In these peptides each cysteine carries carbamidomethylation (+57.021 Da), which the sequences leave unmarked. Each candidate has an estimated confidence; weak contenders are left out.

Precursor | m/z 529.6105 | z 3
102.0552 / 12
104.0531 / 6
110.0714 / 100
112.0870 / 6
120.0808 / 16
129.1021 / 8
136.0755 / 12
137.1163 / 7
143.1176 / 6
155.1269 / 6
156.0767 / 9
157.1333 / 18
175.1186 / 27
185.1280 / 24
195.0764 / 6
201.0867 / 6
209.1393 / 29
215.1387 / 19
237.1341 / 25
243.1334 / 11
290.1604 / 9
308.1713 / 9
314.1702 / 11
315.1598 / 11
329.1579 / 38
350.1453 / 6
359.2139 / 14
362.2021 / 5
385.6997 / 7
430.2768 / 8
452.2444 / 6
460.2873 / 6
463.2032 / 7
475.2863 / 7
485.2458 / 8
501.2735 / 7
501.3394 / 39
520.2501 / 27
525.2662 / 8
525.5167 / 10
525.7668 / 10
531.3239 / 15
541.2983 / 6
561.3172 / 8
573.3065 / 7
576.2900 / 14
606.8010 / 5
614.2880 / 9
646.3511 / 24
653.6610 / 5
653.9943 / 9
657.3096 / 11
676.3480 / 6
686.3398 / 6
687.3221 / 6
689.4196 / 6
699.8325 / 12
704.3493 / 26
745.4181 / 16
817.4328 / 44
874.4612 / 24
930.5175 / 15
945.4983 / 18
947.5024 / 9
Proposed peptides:
1) HVAPDHLLQICQR (prob. 99%)
Modified residues: only the fixed ones
Elemental formula: C68H111N23O19S
Theoretical neutral mass: 1585.8147 Da
Error: -3.2 ppm
Organism: Homo sapiens
Fragment ions: imm. H (110.07) | imm. R-NH3 (112.09) | y1+ (175.12) | a2+ (209.14) | b2+ (237.13) | b3-H2O+ (290.16) | b3+ (308.17) | b6++ (329.16) | int. PDH (350.15) | b7++ (385.70) | y3+ (463.20) | b5+ (520.25) | y4+ (576.29) | b6+ (657.31) | y5-NH3+ (687.32) | y5+ (704.35) | y6+ (817.43) | y7+ (930.52)

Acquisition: Species: Homo sapiens. Sample conditions: strain: HEK293; material: cells; extract: total proteome; method: SILAC labelling; fraction: 01. Protease for the digest: trypsin. The method of fragmentation was HCD.